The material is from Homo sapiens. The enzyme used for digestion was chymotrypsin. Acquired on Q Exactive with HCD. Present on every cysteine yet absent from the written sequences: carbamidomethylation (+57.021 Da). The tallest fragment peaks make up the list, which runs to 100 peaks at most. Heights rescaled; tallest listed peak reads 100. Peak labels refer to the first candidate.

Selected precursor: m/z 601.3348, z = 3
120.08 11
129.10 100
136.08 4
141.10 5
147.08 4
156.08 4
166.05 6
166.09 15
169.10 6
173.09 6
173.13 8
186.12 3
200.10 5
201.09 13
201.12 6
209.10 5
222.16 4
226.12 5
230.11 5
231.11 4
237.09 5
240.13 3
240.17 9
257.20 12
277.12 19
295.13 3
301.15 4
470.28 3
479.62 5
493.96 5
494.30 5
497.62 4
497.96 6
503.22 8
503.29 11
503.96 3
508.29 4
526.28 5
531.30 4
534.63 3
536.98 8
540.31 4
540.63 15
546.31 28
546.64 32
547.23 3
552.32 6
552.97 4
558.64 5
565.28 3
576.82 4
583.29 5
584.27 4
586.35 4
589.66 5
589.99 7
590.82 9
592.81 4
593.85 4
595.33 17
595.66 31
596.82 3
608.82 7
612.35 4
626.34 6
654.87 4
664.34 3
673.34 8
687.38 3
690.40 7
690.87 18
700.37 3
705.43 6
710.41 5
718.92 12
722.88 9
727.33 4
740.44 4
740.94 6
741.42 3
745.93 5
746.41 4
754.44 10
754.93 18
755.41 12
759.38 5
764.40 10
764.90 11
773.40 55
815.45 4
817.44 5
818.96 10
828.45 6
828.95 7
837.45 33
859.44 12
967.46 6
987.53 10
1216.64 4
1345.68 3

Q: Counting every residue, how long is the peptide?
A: Residues: 15.

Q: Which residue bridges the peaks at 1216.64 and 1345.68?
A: The gap amounts to 129.04; the matching residue is glutamate (E) at residue mass 129.04.

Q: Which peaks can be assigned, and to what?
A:
* 129.10 = b2++
* 773.40 = y13++
* 837.45 = y14++
* 595.66 = precursor-NH3+++
* 277.12 = y2-H2O
* 595.33 = precursor-H2O+++
* 166.09 = y1
* 201.09 = int. AE
* 257.20 = b2
* 718.92 = b12++
* 859.44 = y7
* 120.08 = imm F
* 764.90 = y13-NH3++
* 987.53 = y8
* 754.44 = b13++
* 764.40 = y13-H2O++
* 818.96 = b14++
* 240.17 = b2-NH3
* 722.88 = y12++
* 673.34 = y11++
* 173.13 = int. TV-CO
* 503.22 = y4
* 828.95 = y14-H2O++ M+1
* 608.82 = y10++
* 828.45 = y14-H2O++
* 201.12 = int. TV
* 173.09 = int. AE-CO
* 710.41 = b12-NH3++
* 209.10 = int. HA
* 230.11 = int. TQ
* 558.64 = y14+++
* 745.93 = b13-NH3++
* 593.85 = b10++
* 1216.64 = y10
* 664.34 = y11-H2O++
* 1345.68 = y11
* 295.13 = y2

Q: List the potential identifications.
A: KKTVETQKSRIHAEF
Conf.: 0.99